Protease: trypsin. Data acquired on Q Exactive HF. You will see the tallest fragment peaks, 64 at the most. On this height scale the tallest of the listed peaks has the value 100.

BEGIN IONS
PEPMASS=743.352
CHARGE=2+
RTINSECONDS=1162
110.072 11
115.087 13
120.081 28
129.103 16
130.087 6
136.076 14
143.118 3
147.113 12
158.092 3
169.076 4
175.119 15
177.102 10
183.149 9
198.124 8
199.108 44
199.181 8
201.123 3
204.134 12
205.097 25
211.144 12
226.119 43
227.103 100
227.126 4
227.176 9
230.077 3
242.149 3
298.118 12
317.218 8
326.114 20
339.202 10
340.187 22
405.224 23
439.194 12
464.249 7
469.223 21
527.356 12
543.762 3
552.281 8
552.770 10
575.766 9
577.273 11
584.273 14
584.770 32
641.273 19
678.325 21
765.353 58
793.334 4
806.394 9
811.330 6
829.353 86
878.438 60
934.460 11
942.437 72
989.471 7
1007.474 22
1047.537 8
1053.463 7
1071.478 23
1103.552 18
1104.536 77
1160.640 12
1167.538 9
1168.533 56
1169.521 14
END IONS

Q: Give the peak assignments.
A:
y1+ +R 175.119
y3+ +M[Oxidation]F 469.223
y5+ +GD 641.273
y7+ +ST 829.353
y8+ +I 942.437
y9+ +Q[Deamidated] 1071.478
y10+ +P 1168.533
y10++ 584.770
b2+ +FG 205.097
y1-NH3+ 158.092
y3-CH4SO+ 405.224
y5-CH4SO+ 577.273
y6-CH4SO+ 678.325
y7-CH4SO+ 765.353
y8-CH4SO+ 878.438
y9-H2O+ 1053.463
y10-CH4SO+ 1104.536
y10-CH4SO++ 552.770
y10-H2O++ 575.766
a2+ 177.102
int IPQ[Deamidated] 340.187
F immonium 120.081

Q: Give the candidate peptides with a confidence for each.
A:
1. FGIPQ[Deamidated]ISTGDM[Oxidation]FR (99%)

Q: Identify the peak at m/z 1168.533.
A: What appears at m/z 1168.533 is y10+, namely the last 10 residues (PQISTGDMFR), charge 1+.

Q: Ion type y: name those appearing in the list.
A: y1, y3, y5, y7, y8, y9 and y10.

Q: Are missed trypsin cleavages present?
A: No missed sites.

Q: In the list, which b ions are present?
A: b2.